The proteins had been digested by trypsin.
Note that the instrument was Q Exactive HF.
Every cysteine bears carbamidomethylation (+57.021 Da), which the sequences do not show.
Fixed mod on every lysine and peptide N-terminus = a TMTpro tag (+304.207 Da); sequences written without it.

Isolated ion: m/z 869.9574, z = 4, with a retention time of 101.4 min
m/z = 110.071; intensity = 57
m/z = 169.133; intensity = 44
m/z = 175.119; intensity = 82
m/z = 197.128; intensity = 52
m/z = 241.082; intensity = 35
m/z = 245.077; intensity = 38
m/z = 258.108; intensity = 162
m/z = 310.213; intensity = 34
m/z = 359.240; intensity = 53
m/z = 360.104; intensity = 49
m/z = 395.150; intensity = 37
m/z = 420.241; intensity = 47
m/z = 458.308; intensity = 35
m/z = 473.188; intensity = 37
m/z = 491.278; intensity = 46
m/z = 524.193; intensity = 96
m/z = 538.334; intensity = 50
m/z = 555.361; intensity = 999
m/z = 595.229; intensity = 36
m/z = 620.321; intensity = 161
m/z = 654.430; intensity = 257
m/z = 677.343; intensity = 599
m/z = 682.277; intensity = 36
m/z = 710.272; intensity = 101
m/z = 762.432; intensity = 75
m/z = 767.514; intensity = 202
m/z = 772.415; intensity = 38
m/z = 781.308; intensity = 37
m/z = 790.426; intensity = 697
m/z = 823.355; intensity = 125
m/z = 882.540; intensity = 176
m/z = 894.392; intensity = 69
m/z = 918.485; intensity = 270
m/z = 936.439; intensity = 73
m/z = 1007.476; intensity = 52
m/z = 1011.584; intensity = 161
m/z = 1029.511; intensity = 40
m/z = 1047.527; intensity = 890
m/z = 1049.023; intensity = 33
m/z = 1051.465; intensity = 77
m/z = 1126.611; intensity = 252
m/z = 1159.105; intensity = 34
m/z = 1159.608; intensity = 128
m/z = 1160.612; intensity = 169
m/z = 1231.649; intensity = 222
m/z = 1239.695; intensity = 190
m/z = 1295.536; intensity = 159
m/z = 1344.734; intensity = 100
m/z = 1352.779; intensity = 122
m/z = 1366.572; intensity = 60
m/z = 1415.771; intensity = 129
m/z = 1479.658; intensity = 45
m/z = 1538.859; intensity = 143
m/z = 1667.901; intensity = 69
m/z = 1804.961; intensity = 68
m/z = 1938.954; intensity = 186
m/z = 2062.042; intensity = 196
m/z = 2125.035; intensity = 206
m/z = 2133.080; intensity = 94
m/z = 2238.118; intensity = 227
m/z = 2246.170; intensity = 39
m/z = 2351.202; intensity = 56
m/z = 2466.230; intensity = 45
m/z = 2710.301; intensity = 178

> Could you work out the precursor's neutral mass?
Multiplying (m/z − 1.00728) by 4 gives a neutral mass of 3475.800 Da.

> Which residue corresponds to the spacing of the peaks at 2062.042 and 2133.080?
Observed difference: 71.038. Matching residue: alanine (A). Residue mass: 71.037.

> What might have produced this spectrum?
DAEGLQELALAPCHEWLLDEDLVPVLAR
Chance of being right: 99%

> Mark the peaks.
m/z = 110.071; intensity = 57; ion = immonium H
m/z = 169.133; intensity = 44; ion = int VP-28
m/z = 175.119; intensity = 82; ion = y1
m/z = 197.128; intensity = 52; ion = int VP
m/z = 241.082; intensity = 35; ion = ?
m/z = 245.077; intensity = 38; ion = int DE
m/z = 258.108; intensity = 162; ion = int QE
m/z = 310.213; intensity = 34; ion = int LVP
m/z = 359.240; intensity = 53; ion = y3
m/z = 360.104; intensity = 49; ion = int DED
m/z = 395.150; intensity = 37; ion = int PCH
m/z = 420.241; intensity = 47; ion = b1
m/z = 458.308; intensity = 35; ion = y4
m/z = 473.188; intensity = 37; ion = int LDED
m/z = 491.278; intensity = 46; ion = b2
m/z = 524.193; intensity = 96; ion = int PCHE
m/z = 538.334; intensity = 50; ion = y5-17
m/z = 555.361; intensity = 999; ion = y5
m/z = 595.229; intensity = 36; ion = ?
m/z = 620.321; intensity = 161; ion = b3
m/z = 654.430; intensity = 257; ion = y6
m/z = 677.343; intensity = 599; ion = b4
m/z = 682.277; intensity = 36; ion = ?
m/z = 710.272; intensity = 101; ion = int PCHEW
m/z = 762.432; intensity = 75; ion = a5
m/z = 767.514; intensity = 202; ion = y7
m/z = 772.415; intensity = 38; ion = b5-18
m/z = 781.308; intensity = 37; ion = ?
m/z = 790.426; intensity = 697; ion = b5
m/z = 823.355; intensity = 125; ion = int PCHEWL
m/z = 882.540; intensity = 176; ion = y8
m/z = 894.392; intensity = 69; ion = ?
m/z = 918.485; intensity = 270; ion = b6
m/z = 936.439; intensity = 73; ion = ?
m/z = 1007.476; intensity = 52; ion = ?
m/z = 1011.584; intensity = 161; ion = y9
m/z = 1029.511; intensity = 40; ion = b7-18
m/z = 1047.527; intensity = 890; ion = b7
m/z = 1049.023; intensity = 33; ion = ?
m/z = 1051.465; intensity = 77; ion = ?
m/z = 1126.611; intensity = 252; ion = y10
m/z = 1159.105; intensity = 34; ion = y20^2+
m/z = 1159.608; intensity = 128; ion = precursor^3+
m/z = 1160.612; intensity = 169; ion = b8
m/z = 1231.649; intensity = 222; ion = b9
m/z = 1239.695; intensity = 190; ion = y11
m/z = 1295.536; intensity = 159; ion = ?
m/z = 1344.734; intensity = 100; ion = b10
m/z = 1352.779; intensity = 122; ion = y12
m/z = 1366.572; intensity = 60; ion = ?
m/z = 1415.771; intensity = 129; ion = b11
m/z = 1479.658; intensity = 45; ion = ?
m/z = 1538.859; intensity = 143; ion = y13
m/z = 1667.901; intensity = 69; ion = y14
m/z = 1804.961; intensity = 68; ion = y15
m/z = 1938.954; intensity = 186; ion = b15
m/z = 2062.042; intensity = 196; ion = y17
m/z = 2125.035; intensity = 206; ion = b16
m/z = 2133.080; intensity = 94; ion = y18
m/z = 2238.118; intensity = 227; ion = b17
m/z = 2246.170; intensity = 39; ion = y19
m/z = 2351.202; intensity = 56; ion = b18
m/z = 2466.230; intensity = 45; ion = b19
m/z = 2710.301; intensity = 178; ion = b21

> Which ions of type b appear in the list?
b1, b2, b3, b4, b5, b6, b7, b8, b9, b10, b11, b15, b16, b17, b18, b19 and b21.

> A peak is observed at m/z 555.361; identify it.
Ion y5 is the peak at m/z 555.361: the last 5 residues (PVLAR), charge 1+.

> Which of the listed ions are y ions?
y1, y3, y4, y5, y6, y7, y8, y9, y10, y11, y12, y13, y14, y15, y17, y18, y19 and y20.

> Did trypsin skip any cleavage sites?
Zero.